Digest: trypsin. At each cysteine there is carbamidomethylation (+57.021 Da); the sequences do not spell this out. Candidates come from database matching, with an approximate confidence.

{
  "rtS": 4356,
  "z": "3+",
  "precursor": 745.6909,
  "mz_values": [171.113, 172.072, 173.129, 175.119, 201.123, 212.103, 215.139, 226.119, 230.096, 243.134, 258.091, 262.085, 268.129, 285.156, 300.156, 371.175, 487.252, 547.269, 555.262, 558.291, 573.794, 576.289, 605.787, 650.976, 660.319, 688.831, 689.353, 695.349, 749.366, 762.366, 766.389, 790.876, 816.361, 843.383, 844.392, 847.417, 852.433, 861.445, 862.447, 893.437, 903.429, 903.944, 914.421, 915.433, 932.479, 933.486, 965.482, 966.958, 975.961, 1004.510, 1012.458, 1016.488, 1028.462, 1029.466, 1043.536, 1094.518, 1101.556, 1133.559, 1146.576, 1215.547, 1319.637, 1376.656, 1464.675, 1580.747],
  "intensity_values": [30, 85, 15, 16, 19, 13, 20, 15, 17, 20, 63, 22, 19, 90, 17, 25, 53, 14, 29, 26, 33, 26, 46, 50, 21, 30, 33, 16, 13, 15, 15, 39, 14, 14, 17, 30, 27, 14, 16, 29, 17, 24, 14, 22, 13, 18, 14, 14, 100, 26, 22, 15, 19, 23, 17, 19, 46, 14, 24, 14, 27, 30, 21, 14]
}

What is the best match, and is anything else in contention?
NGIPCIGFGPGAEAQAHAPNEK
Confidence in the match: 99%

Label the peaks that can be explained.
m/z 975.961: y(19)++
m/z 285.156: b(3)
m/z 172.072: b(2)
m/z 258.091: int(PC)
m/z 487.252: y(4)
m/z 650.976: y(19)+++
m/z 790.876: y(16)++
m/z 1376.656: y(14)
m/z 847.417: y(17)++
m/z 688.831: y(14)++
m/z 171.113: int(GI)
m/z 1319.637: y(13)
m/z 558.291: y(5)
m/z 371.175: int(IPC)
m/z 660.319: y(13)++
m/z 268.129: b(3)-NH3
m/z 1094.518: y(10)
m/z 230.096: int(PC-CO)
m/z 695.349: y(6)
m/z 762.366: y(15)++
m/z 226.119: int(PGA)
m/z 766.389: y(7)
m/z 966.958: y(19)-H2O++
m/z 965.482: y(9)
m/z 1580.747: y(16)
m/z 212.103: int(PN)